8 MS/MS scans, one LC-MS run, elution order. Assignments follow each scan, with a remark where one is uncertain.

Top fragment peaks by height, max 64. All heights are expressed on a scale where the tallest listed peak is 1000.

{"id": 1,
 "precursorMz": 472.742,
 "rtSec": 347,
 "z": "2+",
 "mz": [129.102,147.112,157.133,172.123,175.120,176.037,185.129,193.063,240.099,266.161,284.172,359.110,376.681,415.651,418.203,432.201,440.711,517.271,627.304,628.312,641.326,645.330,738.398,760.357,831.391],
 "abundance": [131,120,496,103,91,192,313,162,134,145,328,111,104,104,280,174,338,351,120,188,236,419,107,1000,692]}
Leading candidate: LADQVQDR
Match confidence: 0.99
Monoisotopic mass: 943.4723 Da
Share of listed intensity explained: 59%
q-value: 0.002
Organism: Eubacterium maltosivorans
Fragment matches: 157.13 (a2); 175.12 (y1); 185.13 (b2); 418.20 (y3); 517.27 (y4); 628.31 (y5-NH3); 645.33 (y5); 760.36 (y6); 831.39 (y7)

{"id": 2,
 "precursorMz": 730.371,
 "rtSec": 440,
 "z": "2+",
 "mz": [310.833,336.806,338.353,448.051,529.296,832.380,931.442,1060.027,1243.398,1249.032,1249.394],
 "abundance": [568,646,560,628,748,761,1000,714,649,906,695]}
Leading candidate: KTEAVVTAPDGESR
Match confidence: 0.60
Fragment matches: 529.30 (b5); 832.38 (y8); 931.44 (y9)

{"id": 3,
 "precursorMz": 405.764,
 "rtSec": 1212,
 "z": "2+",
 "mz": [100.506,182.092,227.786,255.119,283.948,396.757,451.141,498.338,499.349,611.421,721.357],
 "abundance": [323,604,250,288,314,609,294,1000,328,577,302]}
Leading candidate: QALPLIR
Match confidence: 0.90
Monoisotopic mass: 809.5123 Da
Share of listed intensity explained: 57%
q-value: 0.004
Organism: Eubacterium maltosivorans
Fragment matches: 182.09 (b2-H2O); 396.76 (p-H2O(2+)); 498.34 (y4); 611.42 (y5)

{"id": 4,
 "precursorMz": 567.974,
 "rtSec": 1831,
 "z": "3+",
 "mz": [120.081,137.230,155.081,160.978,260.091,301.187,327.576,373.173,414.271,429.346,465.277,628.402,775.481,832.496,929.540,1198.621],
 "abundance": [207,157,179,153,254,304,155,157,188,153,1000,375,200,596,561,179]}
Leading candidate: LSGDLEGTPGFTIIGPK
Match confidence: 0.90
Monoisotopic mass: 1700.8985 Da
Share of listed intensity explained: 78%
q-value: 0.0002
Organism: Eubacterium maltosivorans
Fragment matches: 120.08 (imm(F)); 155.08 (int. PG); 301.19 (y3); 373.17 (b4); 414.27 (y4); 465.28 (y9(2+)); 628.40 (y6); 775.48 (y7); 832.50 (y8); 929.54 (y9)

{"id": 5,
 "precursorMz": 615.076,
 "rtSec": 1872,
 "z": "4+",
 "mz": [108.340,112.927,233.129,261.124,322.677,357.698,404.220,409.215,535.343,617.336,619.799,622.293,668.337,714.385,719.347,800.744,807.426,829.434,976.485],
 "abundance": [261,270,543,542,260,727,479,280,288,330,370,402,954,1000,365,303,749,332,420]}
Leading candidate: KAHELDLLTTPYVFDPDQARK
Match confidence: 0.90
Monoisotopic mass: 2456.2700 Da
Share of listed intensity explained: 65%
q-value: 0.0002
Organism: Eubacterium maltosivorans
Fragment matches: 233.13 (int. PY-CO); 261.12 (int. PY); 357.70 (y6(2+)); 404.22 (b7(2+)); 617.34 (y5); 668.34 (y11(2+)); 714.39 (y6); 807.43 (b7); 976.49 (y8)

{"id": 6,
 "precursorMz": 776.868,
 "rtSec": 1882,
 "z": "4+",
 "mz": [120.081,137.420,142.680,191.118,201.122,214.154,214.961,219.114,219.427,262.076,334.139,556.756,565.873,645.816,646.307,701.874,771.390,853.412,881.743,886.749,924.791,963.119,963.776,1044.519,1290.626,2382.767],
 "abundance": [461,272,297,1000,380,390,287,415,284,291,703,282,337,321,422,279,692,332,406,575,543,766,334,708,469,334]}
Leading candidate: AFDITYLDRNNEQAYPYHTSWGVSTR
Match confidence: 0.60
Fragment matches: 120.08 (imm(F)); 191.12 (a2); 219.11 (b2); 334.14 (b3); 645.82 (y11(2+)); 881.74 (b22(3+)); 886.75 (y22(3+)); 1290.63 (y11)

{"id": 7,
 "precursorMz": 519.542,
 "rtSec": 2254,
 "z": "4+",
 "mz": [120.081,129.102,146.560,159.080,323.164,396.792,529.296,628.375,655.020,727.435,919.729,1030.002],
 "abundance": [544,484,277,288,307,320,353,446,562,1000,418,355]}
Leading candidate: IFDVM(+15.99)KEIDKIVVDAPVK
Match confidence: 0.60
Fragment matches: 120.08 (imm(F)); 129.10 (y1-H2O); 529.30 (y5); 628.38 (y6); 727.44 (y7)

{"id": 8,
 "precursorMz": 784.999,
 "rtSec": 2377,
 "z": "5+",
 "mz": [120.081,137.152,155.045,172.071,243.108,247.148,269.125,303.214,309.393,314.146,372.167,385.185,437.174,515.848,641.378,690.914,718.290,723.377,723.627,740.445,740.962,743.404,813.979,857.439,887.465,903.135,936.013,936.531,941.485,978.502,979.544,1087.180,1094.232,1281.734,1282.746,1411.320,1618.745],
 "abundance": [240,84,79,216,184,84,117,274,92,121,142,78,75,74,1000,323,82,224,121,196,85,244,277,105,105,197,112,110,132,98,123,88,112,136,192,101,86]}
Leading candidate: GNAAASAVEAMELSYKEDVNDEFVVPTVIKPEVDKR
Match confidence: 0.90
Monoisotopic mass: 3919.9513 Da
Share of listed intensity explained: 55%
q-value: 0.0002
Organism: Eubacterium maltosivorans
Fragment matches: 120.08 (imm(F)); 155.05 (b2-NH3); 172.07 (b2); 243.11 (b3); 303.21 (y2); 314.15 (b4); 385.19 (b5); 641.38 (y11(2+)); 690.91 (y12(2+)); 740.45 (y13(2+)); 743.40 (y6); 813.98 (y14(2+)); 936.01 (y16(2+))

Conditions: The sample analysed here came from Eubacterium maltosivorans. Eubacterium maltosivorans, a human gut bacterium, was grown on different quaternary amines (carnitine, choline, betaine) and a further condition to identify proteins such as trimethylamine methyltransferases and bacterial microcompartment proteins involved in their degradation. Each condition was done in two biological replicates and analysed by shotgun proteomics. The digestion used trypsin. Acquisition details: instrument Orbitrap Exploris 480, fragmentation HCD.